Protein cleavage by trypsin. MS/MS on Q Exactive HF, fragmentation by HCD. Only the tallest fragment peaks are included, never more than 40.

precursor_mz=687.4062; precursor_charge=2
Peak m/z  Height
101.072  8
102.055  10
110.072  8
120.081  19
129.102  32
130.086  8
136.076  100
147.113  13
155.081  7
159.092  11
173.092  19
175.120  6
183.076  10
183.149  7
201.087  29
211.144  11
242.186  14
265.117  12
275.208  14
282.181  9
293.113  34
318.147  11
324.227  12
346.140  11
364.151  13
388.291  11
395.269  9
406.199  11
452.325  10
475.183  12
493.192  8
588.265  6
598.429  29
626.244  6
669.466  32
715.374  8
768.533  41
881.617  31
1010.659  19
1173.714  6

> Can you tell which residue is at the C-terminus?
K, lysine.

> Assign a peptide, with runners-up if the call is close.
EAYELVAPILKK
Assignment confidence: 0.99

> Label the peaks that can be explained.
102.055 a1
129.102 y1-H2O
130.086 y1-NH3
136.076 Imm-Y
147.113 y1
173.092 a2
183.076 b2-H2O
183.149 int PI-CO
201.087 b2
211.144 int PI
242.186 int LK
265.117 int YE-CO
275.208 y2
282.181 int API
293.113 int YE
324.227 int PIL
346.140 b3-H2O
364.151 b3
388.291 y3
406.199 int YEL
452.325 int PILK
475.183 b4-H2O
493.192 b4
588.265 b5-H2O
598.429 y5
669.466 y6
768.533 y7
881.617 y8
1010.659 y9
1173.714 y10

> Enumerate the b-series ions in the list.
b2, b3 and b4.

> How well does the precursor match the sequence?
theoretical_mz=687.4056; error=+0.9 ppm.

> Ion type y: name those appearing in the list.
y1, y2, y3, y5, y6, y7, y8, y9 and y10.